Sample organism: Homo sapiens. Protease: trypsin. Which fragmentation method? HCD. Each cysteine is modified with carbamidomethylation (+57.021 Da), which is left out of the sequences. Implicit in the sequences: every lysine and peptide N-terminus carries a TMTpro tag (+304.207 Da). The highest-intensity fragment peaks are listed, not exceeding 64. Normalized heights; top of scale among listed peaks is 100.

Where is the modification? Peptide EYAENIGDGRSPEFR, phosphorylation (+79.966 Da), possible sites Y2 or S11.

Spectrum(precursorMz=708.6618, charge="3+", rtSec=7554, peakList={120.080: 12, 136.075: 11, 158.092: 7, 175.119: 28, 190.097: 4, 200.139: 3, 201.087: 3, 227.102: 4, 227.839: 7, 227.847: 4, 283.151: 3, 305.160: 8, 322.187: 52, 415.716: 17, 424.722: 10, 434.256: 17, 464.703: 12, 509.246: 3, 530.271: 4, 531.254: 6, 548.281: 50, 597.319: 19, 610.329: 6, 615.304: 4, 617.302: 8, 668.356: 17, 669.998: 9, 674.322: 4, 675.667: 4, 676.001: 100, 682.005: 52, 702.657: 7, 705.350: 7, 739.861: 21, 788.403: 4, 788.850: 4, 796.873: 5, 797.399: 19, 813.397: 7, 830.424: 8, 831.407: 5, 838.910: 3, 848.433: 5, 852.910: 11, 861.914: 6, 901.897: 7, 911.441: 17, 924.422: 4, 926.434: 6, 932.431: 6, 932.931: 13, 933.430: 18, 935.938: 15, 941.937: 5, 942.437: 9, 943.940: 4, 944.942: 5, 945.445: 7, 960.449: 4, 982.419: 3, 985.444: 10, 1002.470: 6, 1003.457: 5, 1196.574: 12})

The modification must be on S11, not on Y2, to fit b2 at 597.319, b3 at 668.356 and b4 at 797.399. Assigned site S11: EYAENIGDGRS[+79.9663]PEFR.

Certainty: 0.99
What each peak is: {"120.080": "imm(F)", "136.075": "imm(Y)", "158.092": "y1-NH3", "175.119": "y1", "201.087": "internal-AE", "227.102": "internal-PE", "305.160": "y2-NH3", "322.187": "y2", "415.716": "y7-H3PO4++", "434.256": "b1", "464.703": "y7++", "530.271": "y4-H2O", "531.254": "y4-NH3", "548.281": "y4", "597.319": "b2", "615.304": "y11-H3PO4++", "617.302": "y5-H3PO4", "668.356": "b3", "676.001": "precursor-H3PO4+++", "702.657": "precursor-H2O+++", "705.350": "b10++", "739.861": "b11-H3PO4++", "788.850": "b11++", "796.873": "y14-H3PO4++", "797.399": "b4", "830.424": "y7-H3PO4", "852.910": "b13-H3PO4++", "901.897": "b13++", "911.441": "b5", "945.445": "y8-H3PO4", "1002.470": "y9-H3PO4", "1196.574": "b8"}